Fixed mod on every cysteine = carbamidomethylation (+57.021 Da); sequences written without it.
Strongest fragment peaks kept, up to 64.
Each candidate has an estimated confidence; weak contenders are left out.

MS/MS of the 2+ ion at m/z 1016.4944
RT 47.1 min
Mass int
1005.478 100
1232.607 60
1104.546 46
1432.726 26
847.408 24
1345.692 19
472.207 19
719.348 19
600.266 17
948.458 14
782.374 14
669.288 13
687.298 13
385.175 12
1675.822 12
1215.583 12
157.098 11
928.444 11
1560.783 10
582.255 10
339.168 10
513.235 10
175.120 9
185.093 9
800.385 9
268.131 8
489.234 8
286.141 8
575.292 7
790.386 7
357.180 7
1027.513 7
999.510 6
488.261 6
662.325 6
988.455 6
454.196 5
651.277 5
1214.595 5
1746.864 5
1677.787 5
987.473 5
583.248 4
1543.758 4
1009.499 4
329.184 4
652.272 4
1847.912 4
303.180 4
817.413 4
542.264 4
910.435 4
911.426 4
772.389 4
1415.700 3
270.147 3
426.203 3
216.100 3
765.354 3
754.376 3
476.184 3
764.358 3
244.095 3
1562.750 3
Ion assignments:
y1	175.120
y2	303.180
y4	488.261
y5	575.292
y6	662.325
y7	719.348
y8	790.386
y9	847.408
y10	948.458
y11	1005.478
y12	1104.546
y13	1232.607
y14	1345.692
y15	1432.726
y16	1560.783
y17	1675.822
y19	1847.912
b2	185.093
b3	286.141
b4	357.180
b5	472.207
b6	600.266
b7	687.298
b8	800.385
b9	928.444
b10	1027.513
y11-H2O	987.473
y11-NH3	988.455
y13-H2O	1214.595
y13-NH3	1215.583
y15-NH3	1415.700
y16-NH3	1543.758
y16-NH3++	772.389
b3-H2O	268.131
b4-H2O	339.168
b5-H2O	454.196
b6-H2O	582.255
b7-H2O	669.288
b8-H2O	782.374
b9-H2O	910.435
b10-H2O	1009.499
a2	157.098
a4	329.184
internal-QS	216.100
internal-DQ	244.095
internal-PTA	270.147
internal-PTAD	385.175
internal-PTADQ	513.235
Top hit: SPTADQSIQVGTGAGSSGQQR
Probability correct: 99%
Molecular formula: C80H134N28O34
Precursor mass error: +6.2 ppm
Intensity explained: 90%
Cleavages seen: 18 of 20
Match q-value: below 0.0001
Precursor neutral mass: 2030.974 Da
Order not shown by the fragments: S1-P2, G18-Q19

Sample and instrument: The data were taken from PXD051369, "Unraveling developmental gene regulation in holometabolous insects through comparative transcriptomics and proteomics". Sample: Bombyx mori. Experimental condition: material: whole animal; time: egg, freshly laid (white); stage: egg. Digestion was done with trypsin. Setup: Orbitrap Exploris 480, HCD.